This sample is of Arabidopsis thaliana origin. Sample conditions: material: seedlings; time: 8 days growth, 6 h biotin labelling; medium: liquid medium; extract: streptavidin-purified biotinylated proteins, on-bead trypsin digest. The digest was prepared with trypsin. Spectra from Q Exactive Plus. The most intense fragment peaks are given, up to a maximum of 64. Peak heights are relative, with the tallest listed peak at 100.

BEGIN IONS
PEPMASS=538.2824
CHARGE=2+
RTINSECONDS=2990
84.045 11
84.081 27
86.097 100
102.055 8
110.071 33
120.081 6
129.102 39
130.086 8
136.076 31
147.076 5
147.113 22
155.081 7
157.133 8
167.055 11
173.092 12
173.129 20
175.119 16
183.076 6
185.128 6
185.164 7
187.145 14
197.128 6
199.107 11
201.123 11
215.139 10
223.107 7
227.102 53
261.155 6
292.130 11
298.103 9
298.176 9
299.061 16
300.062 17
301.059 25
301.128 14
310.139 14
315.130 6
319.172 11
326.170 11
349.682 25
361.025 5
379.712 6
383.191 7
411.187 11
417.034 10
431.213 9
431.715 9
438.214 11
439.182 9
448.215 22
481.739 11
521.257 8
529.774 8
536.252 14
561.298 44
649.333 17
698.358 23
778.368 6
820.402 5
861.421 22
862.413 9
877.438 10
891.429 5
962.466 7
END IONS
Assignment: LTYHLEGSR, very strong, 99%
Modified residues: none | Chemical formula: C47H74N14O15 | Precursor mass error: +4.1 ppm | Bonds covered: 7 of 8 | Measured neutral mass: 1074.550 Da | Residues whose order the peaks leave open: G7-S8
Peak annotations:
84.045 → imm(E-H2O)
86.097 → imm(L/I)
102.055 → imm(E)
110.071 → imm(H)
136.076 → imm(Y)
175.119 → y1+
187.145 → a2+
197.128 → b2-H2O+
215.139 → b2+
301.128 → internal-YH
319.172 → y3+
349.682 → y6++
431.213 → y7++
431.715 → y7++ iso1
448.215 → y4+
481.739 → y8++
561.298 → y5+
698.358 → y6+
861.421 → y7+
962.466 → y8+